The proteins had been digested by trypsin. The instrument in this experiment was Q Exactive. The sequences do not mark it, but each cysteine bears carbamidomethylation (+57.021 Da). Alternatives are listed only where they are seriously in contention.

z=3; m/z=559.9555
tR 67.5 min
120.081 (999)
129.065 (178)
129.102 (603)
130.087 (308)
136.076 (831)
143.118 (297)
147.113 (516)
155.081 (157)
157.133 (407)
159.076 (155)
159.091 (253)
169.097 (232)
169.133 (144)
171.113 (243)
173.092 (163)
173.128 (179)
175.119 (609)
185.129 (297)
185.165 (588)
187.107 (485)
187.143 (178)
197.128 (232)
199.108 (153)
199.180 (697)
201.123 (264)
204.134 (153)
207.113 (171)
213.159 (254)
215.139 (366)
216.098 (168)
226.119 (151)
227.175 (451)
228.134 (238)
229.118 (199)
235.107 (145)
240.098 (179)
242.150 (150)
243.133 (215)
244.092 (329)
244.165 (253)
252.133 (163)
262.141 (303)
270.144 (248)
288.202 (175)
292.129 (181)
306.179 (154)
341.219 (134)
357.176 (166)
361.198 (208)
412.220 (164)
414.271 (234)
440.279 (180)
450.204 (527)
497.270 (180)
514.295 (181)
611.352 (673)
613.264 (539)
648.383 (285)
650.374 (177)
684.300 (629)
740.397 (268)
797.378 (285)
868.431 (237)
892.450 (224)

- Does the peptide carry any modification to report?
  No, nothing to report.

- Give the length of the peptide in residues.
  It contains 16 residues.

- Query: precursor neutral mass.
  Subtract 1.00728 from the m/z and multiply the result by 3: 1676.845 Da.

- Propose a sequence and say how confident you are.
  IINEPTAAALAYGMDK
Confidence in the match: high, 99%

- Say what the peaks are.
  y1-H2O (129.102), y1-NH3 (130.087), Imm-Y (136.076), y1 (147.113), a2 (199.180), b2 (227.175), internal PTA-H2O (252.133), y2 (262.141), internal PTA (270.144), internal AYG (292.129), b3 (341.219), internal INE (357.176), internal PTAAA (412.220), y4 (450.204), y5 (613.264), y6 (684.300), y7 (797.378), y8 (868.431)

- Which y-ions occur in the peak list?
  y1, y2, y4, y5, y6, y7 and y8.

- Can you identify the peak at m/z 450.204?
  The peak at m/z 450.204 is y4: the last 4 residues (GMDK), charge 1+.

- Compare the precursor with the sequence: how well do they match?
  A theoretical m/z of 559.9554 puts the error at +0.2 ppm.

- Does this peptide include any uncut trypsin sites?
  There are none.